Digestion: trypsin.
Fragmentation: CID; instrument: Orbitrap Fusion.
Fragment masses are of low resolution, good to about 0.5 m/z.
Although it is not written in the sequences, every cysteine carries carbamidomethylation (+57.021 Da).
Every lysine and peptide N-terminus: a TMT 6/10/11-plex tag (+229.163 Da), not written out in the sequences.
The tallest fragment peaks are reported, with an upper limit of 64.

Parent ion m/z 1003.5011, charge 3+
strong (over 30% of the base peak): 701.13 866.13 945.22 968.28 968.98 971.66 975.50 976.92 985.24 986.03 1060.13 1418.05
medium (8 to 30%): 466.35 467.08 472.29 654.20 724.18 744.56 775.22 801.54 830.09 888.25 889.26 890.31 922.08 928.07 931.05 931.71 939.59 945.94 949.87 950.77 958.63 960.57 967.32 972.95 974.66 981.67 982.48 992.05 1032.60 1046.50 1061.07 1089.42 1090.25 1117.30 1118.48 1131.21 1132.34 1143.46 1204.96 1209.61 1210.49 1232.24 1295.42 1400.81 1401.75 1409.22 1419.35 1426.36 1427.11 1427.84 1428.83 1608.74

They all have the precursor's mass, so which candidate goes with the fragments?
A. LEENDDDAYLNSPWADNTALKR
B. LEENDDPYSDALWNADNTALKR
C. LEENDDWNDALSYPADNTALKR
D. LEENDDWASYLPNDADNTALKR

A - LEENDDDAYLNSPWADNTALKR.

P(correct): 99%
Peak identities:
m/z 466.35: y6^2
m/z 701.13: y10^2
m/z 744.56: y11^2
m/z 801.54: y12^2
m/z 830.09: b5
m/z 928.07: b6-NH3
m/z 939.59: y14^2
m/z 945.22: b6
m/z 972.95: b15-H2O^2
m/z 975.50: y15^2
m/z 981.67: b15^2
m/z 1032.60: y16^2
m/z 1046.50: y7
m/z 1060.13: b7
m/z 1061.07: b7 isotope
m/z 1090.25: y17^2
m/z 1117.30: y8
m/z 1131.21: b8
m/z 1132.34: b8 isotope
m/z 1418.05: b21^2